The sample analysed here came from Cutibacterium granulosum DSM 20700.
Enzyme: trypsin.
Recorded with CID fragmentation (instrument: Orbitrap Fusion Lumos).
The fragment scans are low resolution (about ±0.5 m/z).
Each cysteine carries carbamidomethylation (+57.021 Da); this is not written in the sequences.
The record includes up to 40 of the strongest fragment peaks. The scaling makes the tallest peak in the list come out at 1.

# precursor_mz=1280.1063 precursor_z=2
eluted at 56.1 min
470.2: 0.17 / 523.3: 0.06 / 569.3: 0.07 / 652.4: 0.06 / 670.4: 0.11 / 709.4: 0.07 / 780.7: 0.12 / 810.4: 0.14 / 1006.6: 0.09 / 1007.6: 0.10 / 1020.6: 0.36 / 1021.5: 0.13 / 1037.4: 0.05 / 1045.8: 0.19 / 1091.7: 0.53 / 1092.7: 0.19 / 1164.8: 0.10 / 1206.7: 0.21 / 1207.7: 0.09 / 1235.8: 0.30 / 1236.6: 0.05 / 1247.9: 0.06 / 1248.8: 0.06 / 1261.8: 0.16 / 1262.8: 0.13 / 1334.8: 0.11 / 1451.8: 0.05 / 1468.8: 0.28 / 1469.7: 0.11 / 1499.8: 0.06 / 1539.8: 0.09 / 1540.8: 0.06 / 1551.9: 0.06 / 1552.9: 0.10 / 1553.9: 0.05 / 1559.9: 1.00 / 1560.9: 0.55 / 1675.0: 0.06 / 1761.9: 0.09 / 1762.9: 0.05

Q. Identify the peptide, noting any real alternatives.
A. [-17.0265]-QATADVTQSDPQKDAPITWQYGR
ID confidence: confident

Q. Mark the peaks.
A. {"b(5)": 470.2, "y(4)": 523.3, "b(6)": 569.3, "b(7)-H2O": 652.4, "b(7)": 670.4, "y(5)": 709.4, "y(13)(2+)": 780.7, "y(6)": 810.4, "y(8)": 1020.6, "y(8) M+1": 1021.5, "y(18)(2+)": 1045.8, "y(9)": 1091.7, "y(9) M+1": 1092.7, "b(21)(2+)": 1164.8, "y(10)": 1206.7, "y(10) M+1": 1207.7, "y(11)": 1334.8, "b(14)-NH3": 1451.8, "b(14)": 1468.8, "b(14) M+1": 1469.7, "b(15)": 1539.8, "b(15) M+1": 1540.8, "y(13)": 1559.9, "y(13) M+1": 1560.9, "y(14)": 1675.0, "y(15)": 1761.9, "y(15) M+1": 1762.9}

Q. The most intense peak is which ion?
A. The ion observed at m/z 1559.9 is y(13). It represents the last 13 residues (PQKDAPITWQYGR), charge 1+.

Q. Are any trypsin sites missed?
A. 1, C-terminal to K13.